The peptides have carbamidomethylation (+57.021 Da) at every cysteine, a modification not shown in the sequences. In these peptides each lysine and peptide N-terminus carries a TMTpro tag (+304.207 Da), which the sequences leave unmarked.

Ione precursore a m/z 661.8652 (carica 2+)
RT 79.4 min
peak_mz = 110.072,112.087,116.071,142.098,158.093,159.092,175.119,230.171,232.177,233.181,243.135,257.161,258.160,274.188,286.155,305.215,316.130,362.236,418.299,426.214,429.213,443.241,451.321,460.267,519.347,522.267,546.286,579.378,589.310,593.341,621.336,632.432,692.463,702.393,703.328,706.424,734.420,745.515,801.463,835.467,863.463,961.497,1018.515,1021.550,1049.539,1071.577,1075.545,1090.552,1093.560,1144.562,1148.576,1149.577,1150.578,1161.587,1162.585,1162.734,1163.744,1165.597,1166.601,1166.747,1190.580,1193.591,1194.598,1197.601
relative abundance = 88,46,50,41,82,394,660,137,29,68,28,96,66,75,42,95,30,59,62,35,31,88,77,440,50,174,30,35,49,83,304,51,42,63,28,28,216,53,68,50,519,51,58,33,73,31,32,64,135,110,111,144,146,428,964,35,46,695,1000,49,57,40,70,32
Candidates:
- GCVLEWVR 99%
PTMs: only the fixed ones; Calculated mass: 1321.7137 Da; Cleavages seen: 7 of 7; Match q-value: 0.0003; From protein: Putative phospholipase B-like 2 (PLBD2, Q8NHP8); Location: 341-348; Protein's organism: Homo sapiens; Order not shown by the fragments: none
Ion assignments: 175.12 [y1], 274.19 [y2], 460.27 [y3], 589.31 [y4], 702.39 [y5], 801.46 [y6], 961.50 [y7], 362.24 [b1], 522.27 [b2], 621.34 [b3], 734.42 [b4], 863.46 [b5], 1049.54 [b6], 158.09 [y1-NH3], 257.16 [y2-NH3], 443.24 [y3-NH3], 286.16 [y4-H2O++], 593.34 [a3], 706.42 [a4], 835.47 [a5], 1021.55 [a6], 429.21 [internal-LEW], 112.09 [imm. R-NH3], 159.09 [imm. W], 305.22 [intact tag]

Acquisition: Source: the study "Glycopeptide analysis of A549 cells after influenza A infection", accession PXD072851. Proteolysis was carried out with trypsin. Spectra were acquired by HCD fragmentation.